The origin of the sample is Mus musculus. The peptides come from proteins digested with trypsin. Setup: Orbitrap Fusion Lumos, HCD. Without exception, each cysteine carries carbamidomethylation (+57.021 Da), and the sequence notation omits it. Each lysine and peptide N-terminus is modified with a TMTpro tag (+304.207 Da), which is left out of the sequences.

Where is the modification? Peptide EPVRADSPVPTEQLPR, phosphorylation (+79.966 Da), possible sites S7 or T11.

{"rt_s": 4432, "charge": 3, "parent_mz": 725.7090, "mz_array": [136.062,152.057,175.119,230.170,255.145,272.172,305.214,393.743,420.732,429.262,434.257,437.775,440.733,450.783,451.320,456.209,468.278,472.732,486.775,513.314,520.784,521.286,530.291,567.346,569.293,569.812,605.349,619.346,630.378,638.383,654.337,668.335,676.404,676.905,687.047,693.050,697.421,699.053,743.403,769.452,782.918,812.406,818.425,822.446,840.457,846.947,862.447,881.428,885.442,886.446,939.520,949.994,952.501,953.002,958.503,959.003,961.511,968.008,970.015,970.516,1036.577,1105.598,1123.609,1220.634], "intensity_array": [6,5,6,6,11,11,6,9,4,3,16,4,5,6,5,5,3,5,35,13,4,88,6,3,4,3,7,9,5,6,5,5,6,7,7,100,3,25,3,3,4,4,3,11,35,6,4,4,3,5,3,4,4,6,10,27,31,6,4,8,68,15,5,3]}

The signal assigned to b9(2+) at 668.335, y7 at 840.457 and y9 at 1036.577 is compatible with S7 and not with T11. Site assignment: S7 (EPVRADS(+79.97)PVPTEQLPR).

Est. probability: 0.99
What each peak is:
y1 +R: 175.119
y2 +P: 272.172
y4 +QL: 513.314
y6 +TE: 743.403
y7 +P: 840.457
y7(2+): 420.732
y8 +V: 939.520
y9 +P: 1036.577
b1 +E: 434.257
b3 +PV: 630.378
b4(2+) +R: 393.743
b5(2+) +A: 429.262
b6(2+) +D: 486.775
b9(2+) +S(+79.97)PV: 668.335
y2-17: 255.145
y7-18: 822.446
y10-98: 1105.598
y11-98: 1220.634
b4-17: 769.452
b7-98(2+): 521.286
b8-98(2+): 569.812
b9-98(2+): 619.346
b12-98(2+): 782.918
b13-98(2+): 846.947
precursor-98(3+): 693.050
internal-PTEQ: 456.209
internal-PTEQL: 569.293
tag ion: 305.214